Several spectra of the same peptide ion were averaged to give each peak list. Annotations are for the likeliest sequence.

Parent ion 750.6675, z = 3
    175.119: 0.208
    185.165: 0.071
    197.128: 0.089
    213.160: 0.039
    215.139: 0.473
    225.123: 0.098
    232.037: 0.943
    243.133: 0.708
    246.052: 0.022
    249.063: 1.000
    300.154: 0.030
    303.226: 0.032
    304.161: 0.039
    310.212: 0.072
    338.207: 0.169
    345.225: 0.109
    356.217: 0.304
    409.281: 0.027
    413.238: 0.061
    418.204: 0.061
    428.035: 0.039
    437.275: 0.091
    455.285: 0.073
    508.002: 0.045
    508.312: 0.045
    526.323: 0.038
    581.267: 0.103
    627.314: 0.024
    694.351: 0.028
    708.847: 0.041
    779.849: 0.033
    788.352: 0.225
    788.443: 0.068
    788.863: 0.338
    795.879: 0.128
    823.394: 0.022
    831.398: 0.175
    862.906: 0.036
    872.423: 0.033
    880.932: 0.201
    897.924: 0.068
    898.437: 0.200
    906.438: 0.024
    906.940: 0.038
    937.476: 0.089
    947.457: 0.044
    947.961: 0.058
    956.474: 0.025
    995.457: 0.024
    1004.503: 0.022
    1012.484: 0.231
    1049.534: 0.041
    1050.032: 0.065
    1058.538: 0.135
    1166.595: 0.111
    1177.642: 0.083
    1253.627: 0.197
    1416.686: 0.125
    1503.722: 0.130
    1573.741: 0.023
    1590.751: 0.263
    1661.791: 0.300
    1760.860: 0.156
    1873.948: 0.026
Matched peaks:
mz,ion
175.119,y_1 +R
304.161,y_2 +E
418.204,y_3 +N
581.267,y_4 +Y
694.351,y_5 +L
898.437,y_7 +FG
1012.484,y_8 +N
243.133,b_2 +EL
356.217,b_3 +I
455.285,b_4 +V
526.323,b_5 +A
995.457,y_8-NH3
225.123,b_2-H2O
338.207,b_3-H2O
437.275,b_4-H2O
508.312,b_5-H2O
215.139,a_2
Interpretation: ELIVAS[Phospho]SY[Phospho]SKNFGLYNER (0.30) / ELIVASS[Phospho]Y[Phospho]SKNFGLYNER (0.20) / ELIVASSY[Phospho]S[Phospho]KNFGLYNER (0.15) / ELIVAS[Phospho]S[Phospho]YSKNFGLYNER (0.15)

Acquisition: Organism: Escherichia coli. Precursor fragmentation: HCD.